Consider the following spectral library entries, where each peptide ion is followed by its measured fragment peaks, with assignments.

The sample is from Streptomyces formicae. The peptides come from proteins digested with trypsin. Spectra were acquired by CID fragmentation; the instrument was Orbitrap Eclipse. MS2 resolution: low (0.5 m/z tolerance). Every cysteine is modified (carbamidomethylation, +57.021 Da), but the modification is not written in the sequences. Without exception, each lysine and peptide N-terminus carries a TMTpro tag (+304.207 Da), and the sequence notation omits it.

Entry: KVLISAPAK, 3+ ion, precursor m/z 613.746
230.07(5)
274.66(3)
305.17(4)
310.05(5)
323.23(9)
346.13(3)
355.16(4)
360.35(3)
369.23(9) "b1(2+)"
370.12(5)
401.30(4)
418.24(3)
418.84(38) "b2(2+)"
451.25(35) "y1"
452.38(4) "y1 isotope"
472.50(3)
475.32(52) "b3(2+)"
475.82(39)
476.35(10)
492.51(3)
493.18(3)
495.37(3)
496.29(6)
503.29(8)
507.32(7)
522.35(10) "y2"
531.93(66) "b4(2+)"
532.42(64)
561.30(11)
561.85(11)
564.29(14)
564.85(56)
565.51(8)
566.39(10) "b5-H2O(2+)"
567.05(7)
575.38(44) "b5(2+)"
575.93(70)
577.38(8)
578.53(13)
579.00(14)
596.34(12)
596.91(14)
597.49(17)
600.30(4)
601.16(4)
601.87(100)
602.41(91)
603.00(16)
604.46(3)
604.83(8)
605.30(16)
608.15(5)
619.40(80) "y3"
620.38(44) "y3 isotope"
621.46(3)
645.90(5)
646.38(3)
659.76(4)
690.39(15) "y4"
690.73(4)
691.38(8)
691.97(4)
695.41(6)
712.43(8)
713.43(27)
713.82(8)
714.26(3)
759.54(5)
766.76(4)
777.49(34) "y5"
778.48(21) "y5 isotope"
795.05(3)
804.50(5)
805.45(9)
805.99(9)
806.51(15)
832.59(4)
832.99(5)
839.98(27)
840.50(46)
840.99(38)
841.55(33)
842.03(82)
842.49(84)
843.02(78)
843.52(64)
844.05(13)
844.49(6)
856.37(8)
857.62(5)
890.57(14) "y6"
891.55(11)
991.55(5)
1003.71(5) "y7"
1004.55(5)
1061.75(4)
1064.54(3)
1065.77(4)
1067.63(3)
1202.76(3)
Probability correct: 0.99

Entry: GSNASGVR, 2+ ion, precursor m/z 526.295
158.09(2) "y1-NH3"
175.10(9) "y1"
230.14(5)
233.16(1)
257.07(1)
305.21(2)
314.16(5) "y3-NH3"
317.64(3)
331.19(1)
343.14(1)
343.66(1)
352.10(4)
362.12(3) "b1"
371.98(1)
380.34(1)
380.67(14)
389.66(3)
401.18(3) "y4-NH3"
416.25(1)
418.25(2) "y4"
425.25(1)
430.19(2)
439.17(2)
449.30(2) "b2"
466.29(1)
489.30(2)
495.36(1)
496.22(2)
500.28(2)
502.20(2)
503.15(1)
505.29(7)
508.37(3)
509.17(1)
511.21(7)
517.30(46) "p-H2O(2+)"
517.81(16)
518.22(1)
563.27(4) "b3"
586.39(1)
603.18(2)
634.32(11) "b4"
690.33(3) "y7"
721.38(13) "b5"
747.35(5)
761.30(1)
778.41(23) "b6"
819.39(3)
820.25(2)
820.58(1)
822.43(18)
849.46(4) "a7"
859.50(1)
876.46(3)
877.51(36) "b7"
878.41(2) "b7 isotope"
879.36(1)
890.51(19)
891.48(55)
892.40(26)
892.81(4)
893.44(42)
894.46(100)
895.47(47)
896.46(49)
897.47(55)
898.47(1)
919.48(2)
920.43(3)
921.45(3)
922.36(6)
923.47(3)
924.45(1)
925.42(4)
Probability correct: 0.99

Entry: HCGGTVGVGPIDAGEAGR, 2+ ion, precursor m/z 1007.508
303.11(4) "y3"
414.29(8) "a1"
442.25(15) "b1"
489.20(3) "y5"
511.33(3)
560.25(75) "y6"
561.26(6) "y6 isotope"
574.35(2) "a2"
602.22(9) "b2"
658.36(2) "y7-NH3"
659.42(3) "b3"
670.32(2)
675.29(7) "y7"
675.77(2)
716.34(6) "b4"
727.73(3)
799.32(7) "b5-H2O"
817.46(9) "b5"
818.08(3)
822.74(3)
840.04(4)
855.38(6)
856.23(3)
865.39(10)
870.82(3)
873.23(2)
882.79(3)
883.44(2)
885.48(18) "y9"
887.29(3)
888.48(6) "a6"
889.07(2)
891.84(3)
893.48(3)
893.96(2)
898.36(7) "b6-H2O"
899.18(3) "b6-H2O isotope"
916.47(33) "b6"
925.35(6) "y10-NH3"
937.60(6)
942.42(42) "y10"
943.35(10) "y10 isotope"
947.42(11)
952.89(8)
957.31(6)
961.84(10)
966.55(5)
971.55(12)
973.50(16) "b7"
974.60(9) "b7 isotope"
977.46(9)
980.31(6)
985.53(17)
988.72(8)
989.43(48)
990.05(6)
998.45(6) "p-H2O(2+)"
1041.55(6) "y11"
1042.49(2) "y11 isotope"
1044.58(8) "a8"
1072.55(37) "b8"
1098.50(42) "y12"
1099.02(5)
1099.59(6)
1129.61(12) "b9"
1130.54(3) "b9 isotope"
1197.61(15) "y13"
1298.61(6) "y14"
1339.66(13) "b11"
1355.62(8) "y15"
1356.56(4) "y15 isotope"
1412.69(26) "y16"
1413.66(3) "y16 isotope"
1436.56(5)
1436.87(2) "b12-H2O"
1454.77(100) "b12"
1455.71(13) "b12 isotope"
1525.73(6) "b13"
1554.62(3)
1555.54(4)
1572.74(38) "y17"
1573.70(11) "y17 isotope"
1709.85(3)
1711.83(14) "b15"
1712.79(2) "b15 isotope"
1782.77(3) "b16"
1783.09(2)
1784.90(4)
1835.80(2)
1839.82(6) "b17"
1852.89(2)
1853.74(21)
1854.30(2)
1854.83(8)
1855.81(6)
1856.82(20)
1857.88(17)
1858.91(18)
1859.85(17)
1860.78(2)
Probability correct: 0.99